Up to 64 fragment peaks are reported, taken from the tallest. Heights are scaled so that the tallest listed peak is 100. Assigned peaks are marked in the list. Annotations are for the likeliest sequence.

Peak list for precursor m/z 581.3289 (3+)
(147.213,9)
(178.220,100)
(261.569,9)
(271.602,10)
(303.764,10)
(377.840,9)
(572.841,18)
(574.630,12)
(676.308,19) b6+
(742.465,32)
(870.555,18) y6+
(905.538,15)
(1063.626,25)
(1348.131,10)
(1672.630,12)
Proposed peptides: {"RGGFEEPVLLK(gg)NIR": "60%"}
Observed mass: 1740.965 Da

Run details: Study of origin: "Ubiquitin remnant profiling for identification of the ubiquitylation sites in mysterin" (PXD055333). The sample derives from Homo sapiens. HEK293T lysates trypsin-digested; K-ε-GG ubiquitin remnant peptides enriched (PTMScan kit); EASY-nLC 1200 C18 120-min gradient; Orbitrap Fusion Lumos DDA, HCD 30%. Experimental condition: strain: HEK293T; material: cells; genotype: mysterin RING finger and ATPase mutant (H4014N/K2426A/K2775A) overexpression; extract: K-ε-GG ubiquitin remnant peptide enrichment. Digestion: trypsin. Fragmentation: HCD; instrument: Orbitrap Fusion Lumos.